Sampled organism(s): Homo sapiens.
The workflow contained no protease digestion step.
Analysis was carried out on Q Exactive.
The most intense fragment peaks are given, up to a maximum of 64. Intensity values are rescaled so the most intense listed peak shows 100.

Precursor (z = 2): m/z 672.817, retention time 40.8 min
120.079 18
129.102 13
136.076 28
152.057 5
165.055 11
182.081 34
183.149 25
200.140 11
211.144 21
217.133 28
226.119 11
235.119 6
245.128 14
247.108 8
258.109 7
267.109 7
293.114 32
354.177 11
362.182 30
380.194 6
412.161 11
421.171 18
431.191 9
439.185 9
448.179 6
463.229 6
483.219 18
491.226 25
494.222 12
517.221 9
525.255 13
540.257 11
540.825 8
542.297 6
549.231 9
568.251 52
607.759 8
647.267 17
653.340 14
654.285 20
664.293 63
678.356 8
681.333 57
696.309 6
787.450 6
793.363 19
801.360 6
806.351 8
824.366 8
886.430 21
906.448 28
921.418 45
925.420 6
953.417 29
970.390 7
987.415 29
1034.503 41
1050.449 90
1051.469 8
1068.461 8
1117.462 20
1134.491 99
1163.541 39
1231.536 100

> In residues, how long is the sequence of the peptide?
Residues: 11.

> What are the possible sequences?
{"LPFGEHPQQEY": "confident, 99%"}

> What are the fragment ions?
120.08: immonium F, 136.08: immonium Y, 182.08: y1+, 183.15: a2+, 211.14: b2+, 217.13: internal PF-CO, 226.12: internal PQ, 235.12: internal HP, 245.13: internal PF, 258.11: internal QE, 267.11: internal EH, 293.11: y2-H2O+, 354.18: internal PQQ, 421.17: y3-H2O+, 431.19: internal PFGE, 439.19: y3+, 483.22: internal PQQE, 549.23: y4-H2O+, 568.25: internal PFGEH, 607.76: y10-NH3++, 647.27: y5-NH3+, 653.34: a6+, 664.29: y5+, 681.33: b6+, 801.36: y6+, 906.45: b8+, 970.39: y8-NH3+, 987.42: y8+, 1034.50: b9+, 1117.46: y9-NH3+, 1134.49: y9+, 1163.54: b10+, 1231.54: y10+

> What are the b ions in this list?
b2, b6, b8, b9 and b10.

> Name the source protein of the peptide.
B-cell CLL/lymphoma 9 protein (BCL9, O00512), residues 767 to 777.

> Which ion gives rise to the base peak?
m/z 1231.536 is y10+: the last 10 residues (PFGEHPQQEY), charge 1+.